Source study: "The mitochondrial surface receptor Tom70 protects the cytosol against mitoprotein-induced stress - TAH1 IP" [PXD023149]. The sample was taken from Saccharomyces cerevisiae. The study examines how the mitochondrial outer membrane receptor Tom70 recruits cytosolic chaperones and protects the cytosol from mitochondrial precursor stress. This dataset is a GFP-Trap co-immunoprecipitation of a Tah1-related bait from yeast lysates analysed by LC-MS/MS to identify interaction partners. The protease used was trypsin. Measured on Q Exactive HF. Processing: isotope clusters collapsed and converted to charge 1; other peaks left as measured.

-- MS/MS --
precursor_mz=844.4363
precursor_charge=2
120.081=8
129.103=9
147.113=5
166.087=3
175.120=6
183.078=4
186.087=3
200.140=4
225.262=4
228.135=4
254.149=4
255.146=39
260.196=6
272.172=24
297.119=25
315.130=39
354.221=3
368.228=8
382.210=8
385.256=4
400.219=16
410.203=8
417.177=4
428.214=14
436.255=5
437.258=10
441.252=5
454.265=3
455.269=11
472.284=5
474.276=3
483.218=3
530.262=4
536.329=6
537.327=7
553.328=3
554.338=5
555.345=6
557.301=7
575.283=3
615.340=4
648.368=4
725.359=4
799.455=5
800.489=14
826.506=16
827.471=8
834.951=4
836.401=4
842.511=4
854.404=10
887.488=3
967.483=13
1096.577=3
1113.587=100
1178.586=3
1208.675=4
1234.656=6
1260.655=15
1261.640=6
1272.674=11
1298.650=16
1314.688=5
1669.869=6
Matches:
1. EANLFPEQQNKEIK 90%
PTMs: none
Formula: C74H118N20O25
Calculated monoisotopic mass: 1686.8577 Da
Explained intensity: 44%
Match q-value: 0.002
Taxon: Saccharomyces cerevisiae
Observed mass: 1686.858 Da
Order taken from the database: E1-N3, P6-E7, Q8-E12
Assignments:
1113.587	y9
315.130	b3
297.119	b3-18
400.219	a4
1260.655	y10
428.214	b4
129.103	y1-18
410.203	b4-18
120.081	imm F
557.301	y9^2+
260.196	y2
147.113	y1
183.078	b2-18
725.359	internal PEQQNK
887.488	y7
575.283	b5
483.218	internal PEQQ